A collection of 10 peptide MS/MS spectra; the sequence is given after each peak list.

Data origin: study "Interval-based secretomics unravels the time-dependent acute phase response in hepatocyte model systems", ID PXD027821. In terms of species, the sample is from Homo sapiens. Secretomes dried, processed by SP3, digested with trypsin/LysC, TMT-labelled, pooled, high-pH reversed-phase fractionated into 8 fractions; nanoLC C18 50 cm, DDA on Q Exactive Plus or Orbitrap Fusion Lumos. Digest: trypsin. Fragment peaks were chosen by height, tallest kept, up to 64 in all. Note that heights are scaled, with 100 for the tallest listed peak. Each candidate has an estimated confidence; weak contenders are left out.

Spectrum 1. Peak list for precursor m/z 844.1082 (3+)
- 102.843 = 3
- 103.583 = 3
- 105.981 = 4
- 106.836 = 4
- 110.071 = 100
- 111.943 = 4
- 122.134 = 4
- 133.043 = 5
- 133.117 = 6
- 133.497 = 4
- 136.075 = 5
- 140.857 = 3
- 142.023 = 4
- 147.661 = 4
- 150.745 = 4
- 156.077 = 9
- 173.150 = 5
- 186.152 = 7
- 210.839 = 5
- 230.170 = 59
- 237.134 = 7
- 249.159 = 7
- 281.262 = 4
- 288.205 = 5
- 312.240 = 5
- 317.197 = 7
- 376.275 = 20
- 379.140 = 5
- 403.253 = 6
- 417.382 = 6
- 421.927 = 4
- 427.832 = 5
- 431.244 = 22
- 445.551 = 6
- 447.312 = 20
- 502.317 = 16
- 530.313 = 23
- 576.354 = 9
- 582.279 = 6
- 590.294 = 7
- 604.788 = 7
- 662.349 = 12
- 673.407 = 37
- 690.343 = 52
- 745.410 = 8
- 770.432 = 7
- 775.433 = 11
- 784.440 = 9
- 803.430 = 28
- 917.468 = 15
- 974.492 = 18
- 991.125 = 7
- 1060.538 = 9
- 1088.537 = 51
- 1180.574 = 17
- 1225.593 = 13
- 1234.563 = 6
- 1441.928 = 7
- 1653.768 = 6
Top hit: [TMT6plex]-SNVC[Carbamidomethyl]INGNHVYLEQPEAK[TMT6plex] (prob. 0.99)
Calculated monoisotopic mass: 2529.3052 Da
Mass error: -0.9 ppm
Observed mass: 2529.303 Da
Fragment matches: 376.28 is y1 | 447.31 is y2 | 576.35 is y3 | 673.41 is y4 | 431.24 is b2 | 530.31 is b3 | 690.34 is b4 | 803.43 is b5 | 917.47 is b6 | 974.49 is b7 | 1088.54 is b8 | 1225.59 is b9 | 784.44 is y5-NH3 | 604.79 is b9-NH3++ | 403.25 is a2 | 502.32 is a3 | 662.35 is a4 | 775.43 is a5 | 1060.54 is a8 | 237.13 is internal HV | 110.07 is immonium H | 133.04 is immonium C(cam) | 136.08 is immonium Y | 230.17 is whole tag

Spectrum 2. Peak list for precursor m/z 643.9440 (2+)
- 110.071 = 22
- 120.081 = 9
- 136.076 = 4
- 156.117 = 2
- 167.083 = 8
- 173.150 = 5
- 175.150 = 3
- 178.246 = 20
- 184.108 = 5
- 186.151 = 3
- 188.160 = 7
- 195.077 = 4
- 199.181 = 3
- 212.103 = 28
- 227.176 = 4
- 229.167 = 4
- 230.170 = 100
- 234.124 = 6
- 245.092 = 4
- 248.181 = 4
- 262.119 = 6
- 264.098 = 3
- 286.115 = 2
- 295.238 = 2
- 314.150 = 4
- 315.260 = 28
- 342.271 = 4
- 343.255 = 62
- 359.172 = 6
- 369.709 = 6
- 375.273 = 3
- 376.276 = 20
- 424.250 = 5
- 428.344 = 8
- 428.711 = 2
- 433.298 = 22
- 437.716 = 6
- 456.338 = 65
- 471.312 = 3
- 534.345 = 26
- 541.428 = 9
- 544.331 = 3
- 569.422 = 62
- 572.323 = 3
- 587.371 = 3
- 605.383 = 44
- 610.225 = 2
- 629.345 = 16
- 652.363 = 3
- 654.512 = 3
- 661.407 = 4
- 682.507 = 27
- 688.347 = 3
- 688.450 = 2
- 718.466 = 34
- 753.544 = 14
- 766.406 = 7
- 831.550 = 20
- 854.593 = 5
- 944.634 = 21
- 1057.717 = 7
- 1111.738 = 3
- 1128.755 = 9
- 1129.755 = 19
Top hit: [TMT6plex]-LLLIATGK[TMT6plex] (prob. 0.99)
Calculated monoisotopic mass: 1285.8739 Da
Mass error: -0.4 ppm
Observed mass: 1285.873 Da
Fragment matches: 376.28 is y1 | 433.30 is y2 | 534.35 is y3 | 605.38 is y4 | 718.47 is y5 | 831.55 is y6 | 944.63 is y7 | 343.26 is b1 | 456.34 is b2 | 569.42 is b3 | 682.51 is b4 | 753.54 is b5 | 854.59 is b6 | 587.37 is y4-H2O | 315.26 is a1 | 428.34 is a2 | 541.43 is a3 | 654.51 is a4 | 199.18 is internal LL-CO | 227.18 is internal LL | 230.17 is whole tag

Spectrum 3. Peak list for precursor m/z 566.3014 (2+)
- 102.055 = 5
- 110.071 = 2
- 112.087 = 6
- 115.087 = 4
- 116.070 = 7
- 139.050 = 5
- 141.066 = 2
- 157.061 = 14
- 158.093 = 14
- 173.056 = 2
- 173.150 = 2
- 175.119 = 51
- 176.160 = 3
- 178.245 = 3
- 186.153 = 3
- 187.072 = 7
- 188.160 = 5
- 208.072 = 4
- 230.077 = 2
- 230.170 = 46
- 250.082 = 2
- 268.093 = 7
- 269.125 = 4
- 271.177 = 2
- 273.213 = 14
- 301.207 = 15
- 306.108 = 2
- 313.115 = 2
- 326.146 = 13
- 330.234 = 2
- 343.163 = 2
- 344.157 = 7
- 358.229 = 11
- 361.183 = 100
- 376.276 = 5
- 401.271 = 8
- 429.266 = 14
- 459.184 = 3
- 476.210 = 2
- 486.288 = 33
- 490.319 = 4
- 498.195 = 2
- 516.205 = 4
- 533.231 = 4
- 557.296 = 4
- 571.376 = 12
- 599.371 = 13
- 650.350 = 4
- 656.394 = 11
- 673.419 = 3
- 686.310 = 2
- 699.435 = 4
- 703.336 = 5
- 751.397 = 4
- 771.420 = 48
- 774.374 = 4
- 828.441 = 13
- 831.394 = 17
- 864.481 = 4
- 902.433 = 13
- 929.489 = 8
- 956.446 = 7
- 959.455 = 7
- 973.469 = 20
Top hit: [TMT6plex]-AGAGLGDGER (prob. 0.99)
Calculated monoisotopic mass: 1130.5883 Da
Mass error: -0.0 ppm
Observed mass: 1130.588 Da
Fragment matches: 175.12 is y1 | 361.18 is y3 | 476.21 is y4 | 533.23 is y5 | 703.34 is y7 | 774.37 is y8 | 831.39 is y9 | 301.21 is b1 | 358.23 is b2 | 429.27 is b3 | 486.29 is b4 | 599.37 is b5 | 656.39 is b6 | 771.42 is b7 | 828.44 is b8 | 158.09 is y1-NH3 | 344.16 is y3-NH3 | 459.18 is y4-NH3 | 516.21 is y5-NH3 | 686.31 is y7-NH3 | 273.21 is a1 | 330.23 is a2 | 401.27 is a3 | 571.38 is a5 | 557.30 is precursor-H2O++ | 173.06 is internal GD | 187.07 is internal GE | 230.08 is internal GDG | 343.16 is internal GLGD | 102.06 is immonium E | 112.09 is immonium R-NH3 | 230.17 is whole tag

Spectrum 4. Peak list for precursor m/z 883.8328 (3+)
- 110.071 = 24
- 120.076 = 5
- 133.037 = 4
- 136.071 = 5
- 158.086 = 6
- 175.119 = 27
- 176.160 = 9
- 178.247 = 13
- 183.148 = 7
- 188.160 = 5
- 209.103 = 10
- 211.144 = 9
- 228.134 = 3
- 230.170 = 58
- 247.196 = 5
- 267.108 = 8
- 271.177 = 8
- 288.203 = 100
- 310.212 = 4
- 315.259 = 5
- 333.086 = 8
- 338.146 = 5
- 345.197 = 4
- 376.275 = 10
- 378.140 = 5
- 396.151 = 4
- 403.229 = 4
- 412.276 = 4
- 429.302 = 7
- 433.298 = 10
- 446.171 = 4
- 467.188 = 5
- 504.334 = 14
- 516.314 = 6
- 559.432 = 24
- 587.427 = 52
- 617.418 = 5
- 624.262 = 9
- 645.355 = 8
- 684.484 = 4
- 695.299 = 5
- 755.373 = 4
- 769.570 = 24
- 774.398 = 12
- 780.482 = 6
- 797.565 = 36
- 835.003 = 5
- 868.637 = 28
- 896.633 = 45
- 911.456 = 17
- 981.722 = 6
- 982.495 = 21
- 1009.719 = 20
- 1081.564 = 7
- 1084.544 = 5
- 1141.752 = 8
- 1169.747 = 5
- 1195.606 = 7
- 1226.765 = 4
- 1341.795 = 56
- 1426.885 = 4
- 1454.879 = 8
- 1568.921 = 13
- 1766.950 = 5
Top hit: [TMT6plex]-K[TMT6plex]PLVLC[Carbamidomethyl]GDLNVAHEEIDLR (prob. 0.99)
Calculated monoisotopic mass: 2648.4726 Da
Mass error: +1.5 ppm
Observed mass: 2648.477 Da
Fragment matches: 175.12 is y1 | 288.20 is y2 | 403.23 is y3 | 516.31 is y4 | 645.36 is y5 | 774.40 is y6 | 911.46 is y7 | 982.50 is y8 | 1081.56 is y9 | 1195.61 is y10 | 587.43 is b1 | 684.48 is b2 | 797.57 is b3 | 896.63 is b4 | 1009.72 is b5 | 1169.75 is b6 | 1226.77 is b7 | 1341.80 is b8 | 1454.88 is b9 | 1568.92 is b10 | 271.18 is y2-NH3 | 559.43 is a1 | 769.57 is a3 | 868.64 is a4 | 981.72 is a5 | 1141.75 is a6 | 1426.89 is a9 | 183.15 is internal PL-CO | 209.10 is internal AH | 211.14 is internal PL | 228.13 is internal LN | 267.11 is internal HE | 310.21 is internal PLV | 333.09 is internal C[Carbamidomethyl]GD | 338.15 is internal AHE | 378.14 is internal HEE-H2O | 396.15 is internal HEE | 446.17 is internal LC[Carbamidomethyl]GD | 467.19 is internal AHEE | 110.07 is immonium H | 230.17 is whole tag

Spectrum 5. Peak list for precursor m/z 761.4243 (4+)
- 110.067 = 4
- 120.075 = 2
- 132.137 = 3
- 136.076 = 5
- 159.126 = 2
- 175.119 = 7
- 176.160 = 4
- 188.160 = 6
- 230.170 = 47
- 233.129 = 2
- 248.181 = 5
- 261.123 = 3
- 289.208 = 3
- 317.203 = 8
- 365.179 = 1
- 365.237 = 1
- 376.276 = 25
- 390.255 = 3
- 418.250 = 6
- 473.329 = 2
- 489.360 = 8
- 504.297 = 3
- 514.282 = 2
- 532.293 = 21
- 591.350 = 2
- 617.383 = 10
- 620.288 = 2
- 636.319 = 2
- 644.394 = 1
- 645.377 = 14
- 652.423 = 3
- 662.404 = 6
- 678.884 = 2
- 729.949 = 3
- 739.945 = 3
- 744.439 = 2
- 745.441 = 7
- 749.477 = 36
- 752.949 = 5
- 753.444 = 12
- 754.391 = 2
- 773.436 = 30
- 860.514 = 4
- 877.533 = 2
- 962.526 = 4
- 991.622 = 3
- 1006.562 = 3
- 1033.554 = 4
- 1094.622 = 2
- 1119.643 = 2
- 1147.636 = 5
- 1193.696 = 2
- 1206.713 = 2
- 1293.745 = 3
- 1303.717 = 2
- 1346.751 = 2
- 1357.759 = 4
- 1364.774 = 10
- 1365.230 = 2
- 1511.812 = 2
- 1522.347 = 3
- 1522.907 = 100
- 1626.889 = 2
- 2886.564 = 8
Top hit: [TMT6plex]-YGGETK[TMT6plex]VYVGNLGTGAGK[TMT6plex]GELER (prob. 0.90)
Calculated monoisotopic mass: 3041.6754 Da
Mass error: -2.4 ppm
Observed mass: 3041.668 Da
Fragment matches: 175.12 is y1 | 1303.72 is y11 | 636.32 is b4 | 1094.62 is b6 | 1193.70 is b7 | 678.88 is b8++ | 1626.89 is b11 | 1033.55 is b17-NH3++ | 365.24 is a1 | 136.08 is immonium Y | 230.17 is whole tag

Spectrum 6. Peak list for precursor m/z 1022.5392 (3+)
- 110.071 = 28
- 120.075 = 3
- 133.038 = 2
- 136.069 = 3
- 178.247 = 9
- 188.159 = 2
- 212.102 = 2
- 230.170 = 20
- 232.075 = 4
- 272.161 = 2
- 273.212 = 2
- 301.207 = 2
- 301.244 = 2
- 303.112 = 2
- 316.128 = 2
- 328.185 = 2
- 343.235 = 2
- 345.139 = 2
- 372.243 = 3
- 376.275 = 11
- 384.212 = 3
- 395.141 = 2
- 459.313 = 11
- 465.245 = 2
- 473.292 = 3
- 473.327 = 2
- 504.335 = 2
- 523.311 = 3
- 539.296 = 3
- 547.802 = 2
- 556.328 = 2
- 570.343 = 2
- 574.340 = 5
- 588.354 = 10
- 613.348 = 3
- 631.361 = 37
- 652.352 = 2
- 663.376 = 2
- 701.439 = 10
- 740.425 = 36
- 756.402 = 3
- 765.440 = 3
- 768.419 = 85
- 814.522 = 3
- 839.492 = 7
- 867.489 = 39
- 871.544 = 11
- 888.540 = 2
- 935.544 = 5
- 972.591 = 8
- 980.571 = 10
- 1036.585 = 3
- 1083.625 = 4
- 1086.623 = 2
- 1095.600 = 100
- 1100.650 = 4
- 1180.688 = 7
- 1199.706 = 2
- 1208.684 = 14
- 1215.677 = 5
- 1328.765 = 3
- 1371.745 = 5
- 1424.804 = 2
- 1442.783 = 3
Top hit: [TMT6plex]-AATTGHVIDIYAC[Carbamidomethyl]ALDQTGLLEM[Oxidation]K[TMT6plex] (prob. 0.99)
Calculated monoisotopic mass: 3064.5979 Da
Mass error: -0.7 ppm
Observed mass: 3064.596 Da
Fragment matches: 376.28 is y1 | 523.31 is y2 | 652.35 is y3 | 765.44 is y4 | 935.54 is y6 | 1036.59 is y7 | 301.21 is b1 | 372.24 is b2 | 473.29 is b3 | 574.34 is b4 | 631.36 is b5 | 768.42 is b6 | 867.49 is b7 | 980.57 is b8 | 1095.60 is b9 | 1208.68 is b10 | 1371.75 is b11 | 1442.78 is b12 | 459.31 is y2-CH4SO | 588.35 is y3-CH4SO | 701.44 is y4-CH4SO | 814.52 is y5-CH4SO | 871.54 is y6-CH4SO | 972.59 is y7-CH4SO | 1100.65 is y8-CH4SO | 1215.68 is y9-CH4SO | 1328.77 is y10-CH4SO | 556.33 is b4-H2O | 613.35 is b5-H2O | 539.30 is b9-H2O++ | 273.21 is a1 | 740.43 is a6 | 839.49 is a7 | 1180.69 is a10 | 232.08 is internal AC[Carbamidomethyl] | 272.16 is internal TGL | 303.11 is internal AC[Carbamidomethyl]A | 328.19 is internal VID | 345.14 is internal DQT | 395.14 is internal YAC[Carbamidomethyl] | 465.25 is internal HVID | 110.07 is immonium H | 230.17 is whole tag

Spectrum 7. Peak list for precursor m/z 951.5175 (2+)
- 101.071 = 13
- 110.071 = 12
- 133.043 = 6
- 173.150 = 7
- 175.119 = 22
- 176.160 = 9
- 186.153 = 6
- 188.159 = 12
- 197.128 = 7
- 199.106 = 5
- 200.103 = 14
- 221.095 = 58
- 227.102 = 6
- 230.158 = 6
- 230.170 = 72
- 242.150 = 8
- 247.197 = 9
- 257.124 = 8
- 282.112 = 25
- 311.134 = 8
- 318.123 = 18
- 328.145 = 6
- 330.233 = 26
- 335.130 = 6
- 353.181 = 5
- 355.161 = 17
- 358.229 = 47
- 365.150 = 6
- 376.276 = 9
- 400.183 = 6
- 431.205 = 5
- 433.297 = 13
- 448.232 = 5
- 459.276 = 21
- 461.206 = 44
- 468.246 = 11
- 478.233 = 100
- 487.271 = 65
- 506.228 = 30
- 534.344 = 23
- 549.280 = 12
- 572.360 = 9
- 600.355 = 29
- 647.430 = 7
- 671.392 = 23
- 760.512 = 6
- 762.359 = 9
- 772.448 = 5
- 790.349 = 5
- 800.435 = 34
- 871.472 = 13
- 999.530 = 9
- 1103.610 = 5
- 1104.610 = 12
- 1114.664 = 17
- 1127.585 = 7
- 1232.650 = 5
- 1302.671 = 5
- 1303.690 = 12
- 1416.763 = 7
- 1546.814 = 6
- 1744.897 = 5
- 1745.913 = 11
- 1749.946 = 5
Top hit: [TMT6plex]-QEIAEAQQLITIC[Carbamidomethyl]R (prob. 0.99)
Calculated monoisotopic mass: 1901.0243 Da
Mass error: -2.0 ppm
Observed mass: 1901.020 Da
Fragment matches: 175.12 is y1 | 448.23 is y3 | 549.28 is y4 | 1302.67 is y11 | 358.23 is b1 | 487.27 is b2 | 600.36 is b3 | 671.39 is b4 | 800.44 is b5 | 871.47 is b6 | 999.53 is b7 | 1127.59 is b8 | 318.12 is y2-NH3 | 431.21 is y3-NH3 | 330.23 is a1 | 459.28 is a2 | 572.36 is a3 | 400.18 is internal AEAQ | 101.07 is immonium Q | 133.04 is immonium C(cam) | 230.17 is whole tag

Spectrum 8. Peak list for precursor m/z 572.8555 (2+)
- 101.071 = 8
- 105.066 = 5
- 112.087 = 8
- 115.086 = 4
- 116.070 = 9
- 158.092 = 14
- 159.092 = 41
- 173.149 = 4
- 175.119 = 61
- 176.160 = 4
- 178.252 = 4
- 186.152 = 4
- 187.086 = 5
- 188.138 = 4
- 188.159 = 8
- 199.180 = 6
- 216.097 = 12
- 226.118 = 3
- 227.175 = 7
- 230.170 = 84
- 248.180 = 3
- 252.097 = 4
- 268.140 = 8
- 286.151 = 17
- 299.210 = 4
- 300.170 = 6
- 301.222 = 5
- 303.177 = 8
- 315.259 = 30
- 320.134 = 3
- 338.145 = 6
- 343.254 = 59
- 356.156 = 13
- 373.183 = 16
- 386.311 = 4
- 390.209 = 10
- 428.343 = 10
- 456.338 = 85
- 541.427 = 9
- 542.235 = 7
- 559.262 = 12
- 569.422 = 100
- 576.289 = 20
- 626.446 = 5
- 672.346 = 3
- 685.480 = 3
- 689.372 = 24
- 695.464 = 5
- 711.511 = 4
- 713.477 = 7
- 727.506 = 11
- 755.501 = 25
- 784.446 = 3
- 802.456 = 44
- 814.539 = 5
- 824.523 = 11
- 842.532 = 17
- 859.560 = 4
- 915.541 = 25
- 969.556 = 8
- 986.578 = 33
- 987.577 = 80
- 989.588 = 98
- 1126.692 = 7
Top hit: [TMT6plex]-LLLWSQR (prob. 0.99)
Calculated monoisotopic mass: 1143.6967 Da
Mass error: -0.2 ppm
Observed mass: 1143.696 Da
Fragment matches: 175.12 is y1 | 303.18 is y2 | 390.21 is y3 | 576.29 is y4 | 689.37 is y5 | 802.46 is y6 | 343.25 is b1 | 456.34 is b2 | 569.42 is b3 | 755.50 is b4 | 842.53 is b5 | 158.09 is y1-NH3 | 286.15 is y2-NH3 | 373.18 is y3-NH3 | 559.26 is y4-NH3 | 672.35 is y5-NH3 | 784.45 is y6-H2O | 824.52 is b5-H2O | 315.26 is a1 | 428.34 is a2 | 541.43 is a3 | 727.51 is a4 | 814.54 is a5 | 199.18 is internal LL-CO | 216.10 is internal SQ | 227.18 is internal LL | 300.17 is internal LW | 101.07 is immonium Q | 112.09 is immonium R-NH3 | 159.09 is immonium W | 230.17 is whole tag

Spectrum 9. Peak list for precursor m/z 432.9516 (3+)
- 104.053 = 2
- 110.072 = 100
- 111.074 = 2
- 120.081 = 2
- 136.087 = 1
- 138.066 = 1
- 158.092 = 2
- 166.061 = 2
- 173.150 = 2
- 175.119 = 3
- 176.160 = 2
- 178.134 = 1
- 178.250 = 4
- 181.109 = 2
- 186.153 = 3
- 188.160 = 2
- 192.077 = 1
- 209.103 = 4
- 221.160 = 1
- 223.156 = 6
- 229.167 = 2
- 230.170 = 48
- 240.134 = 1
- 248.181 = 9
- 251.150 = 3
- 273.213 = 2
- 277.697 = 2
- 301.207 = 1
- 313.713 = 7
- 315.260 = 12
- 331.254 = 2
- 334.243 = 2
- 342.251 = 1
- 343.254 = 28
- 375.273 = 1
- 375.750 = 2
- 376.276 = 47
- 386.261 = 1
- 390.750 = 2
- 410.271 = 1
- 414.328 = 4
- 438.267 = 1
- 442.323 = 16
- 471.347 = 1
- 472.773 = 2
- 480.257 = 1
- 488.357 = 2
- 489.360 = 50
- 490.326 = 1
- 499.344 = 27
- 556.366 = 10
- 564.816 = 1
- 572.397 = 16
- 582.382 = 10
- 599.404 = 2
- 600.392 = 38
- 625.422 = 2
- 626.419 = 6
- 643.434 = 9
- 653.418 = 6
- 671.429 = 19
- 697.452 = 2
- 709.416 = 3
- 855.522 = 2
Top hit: [TMT6plex]-LVGTAHLK[TMT6plex] (prob. 0.99)
Calculated monoisotopic mass: 1295.8331 Da
Mass error: -0.1 ppm
Observed mass: 1295.833 Da
Fragment matches: 376.28 is y1 | 489.36 is y2 | 626.42 is y3 | 313.71 is y3++ | 697.45 is y4 | 855.52 is y6 | 343.25 is b1 | 442.32 is b2 | 499.34 is b3 | 600.39 is b4 | 671.43 is b5 | 390.75 is y5-H2O++ | 582.38 is b4-H2O | 653.42 is b5-H2O | 315.26 is a1 | 414.33 is a2 | 471.35 is a3 | 572.40 is a4 | 643.43 is a5 | 181.11 is internal AH-CO | 209.10 is internal AH | 223.16 is internal HL-CO | 251.15 is internal HL | 110.07 is immonium H | 230.17 is whole tag | 111.07 is immonium H iso1

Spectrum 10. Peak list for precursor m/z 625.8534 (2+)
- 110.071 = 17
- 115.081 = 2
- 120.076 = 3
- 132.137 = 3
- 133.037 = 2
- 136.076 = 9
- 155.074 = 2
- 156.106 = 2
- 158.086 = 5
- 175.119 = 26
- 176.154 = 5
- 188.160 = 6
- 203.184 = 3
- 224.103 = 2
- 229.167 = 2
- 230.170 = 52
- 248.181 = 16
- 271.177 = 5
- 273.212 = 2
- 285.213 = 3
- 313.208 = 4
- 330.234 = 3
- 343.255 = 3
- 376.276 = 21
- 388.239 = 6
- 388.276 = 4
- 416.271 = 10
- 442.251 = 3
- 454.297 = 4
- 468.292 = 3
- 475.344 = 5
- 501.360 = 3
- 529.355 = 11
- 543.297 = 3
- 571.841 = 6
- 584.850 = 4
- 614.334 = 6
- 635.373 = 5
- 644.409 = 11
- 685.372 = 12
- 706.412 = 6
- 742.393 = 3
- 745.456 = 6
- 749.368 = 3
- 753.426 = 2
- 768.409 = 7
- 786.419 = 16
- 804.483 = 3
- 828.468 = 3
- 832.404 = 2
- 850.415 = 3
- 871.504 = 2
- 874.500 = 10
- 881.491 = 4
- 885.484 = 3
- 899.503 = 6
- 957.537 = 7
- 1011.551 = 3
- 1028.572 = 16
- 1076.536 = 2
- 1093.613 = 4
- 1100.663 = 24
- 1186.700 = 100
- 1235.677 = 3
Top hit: [TMT6plex]-M[Oxidation]ETAATLLR (prob. 0.90)
Calculated monoisotopic mass: 1249.6903 Da
Mass error: +1.5 ppm
Observed mass: 1249.692 Da
Fragment matches: 175.12 is y1 | 644.41 is y6 | 745.46 is y7 | 874.50 is y8 | 749.37 is b5 | 850.42 is b6 | 271.18 is y2-NH3 | 442.25 is b2-CH4SO | 543.30 is b3-CH4SO | 614.33 is b4-CH4SO | 685.37 is b5-CH4SO | 786.42 is b6-CH4SO | 832.40 is b6-H2O | 899.50 is b7-CH4SO | 230.17 is whole tag